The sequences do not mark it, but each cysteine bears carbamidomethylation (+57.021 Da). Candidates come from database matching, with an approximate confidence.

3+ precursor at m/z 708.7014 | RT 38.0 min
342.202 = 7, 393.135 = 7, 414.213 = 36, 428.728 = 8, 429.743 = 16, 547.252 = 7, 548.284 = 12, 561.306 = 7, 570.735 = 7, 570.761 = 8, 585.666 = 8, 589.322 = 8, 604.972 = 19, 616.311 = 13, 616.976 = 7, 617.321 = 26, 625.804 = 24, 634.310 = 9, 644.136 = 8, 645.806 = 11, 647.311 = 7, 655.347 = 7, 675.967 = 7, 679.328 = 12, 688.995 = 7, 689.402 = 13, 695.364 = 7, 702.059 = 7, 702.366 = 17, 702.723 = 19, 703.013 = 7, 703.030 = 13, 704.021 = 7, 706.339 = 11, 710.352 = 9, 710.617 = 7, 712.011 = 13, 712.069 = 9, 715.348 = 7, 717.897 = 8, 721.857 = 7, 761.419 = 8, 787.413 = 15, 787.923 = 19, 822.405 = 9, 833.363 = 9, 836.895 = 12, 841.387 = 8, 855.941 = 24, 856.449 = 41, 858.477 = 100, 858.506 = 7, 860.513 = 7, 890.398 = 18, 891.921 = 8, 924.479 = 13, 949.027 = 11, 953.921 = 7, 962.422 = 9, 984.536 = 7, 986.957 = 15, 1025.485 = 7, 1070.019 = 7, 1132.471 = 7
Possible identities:
1) YLHHGLTSDNKPSLSWLR: 0.90
Elemental formula: C96H146N28O27
Calculated monoisotopic mass: 2123.0912 Da
Explained intensity: 37%
Cleavages seen: 8 of 17
Observed mass: 2123.082 Da
What each peak is: 414.213: b3 | 429.743: y7^2+ | 561.306: y4 | 702.366: y12^2+ | 703.030: prec-NH3^3+ | 761.419: y6 | 787.413: y14^2+ | 822.405: b7 | 855.941: y15^2+ | 856.449: y15^2+ iso1 | 858.477: y7 | 924.479: y16^2+

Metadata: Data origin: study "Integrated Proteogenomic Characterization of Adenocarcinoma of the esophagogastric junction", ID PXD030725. The sample comes from Homo sapiens. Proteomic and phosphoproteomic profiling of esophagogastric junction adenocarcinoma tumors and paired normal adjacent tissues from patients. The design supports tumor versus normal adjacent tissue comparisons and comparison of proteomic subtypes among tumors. Tissue ground under liquid nitrogen, lysed, TCA precipitated, trypsin digested; phosphopeptides enriched by IMAC; nanoElute reversed-phase gradient, timsTOF Pro in PASEF mode. Recorded for this sample: material: esophagogastric junction tissue. The proteins underwent trypsin digestion.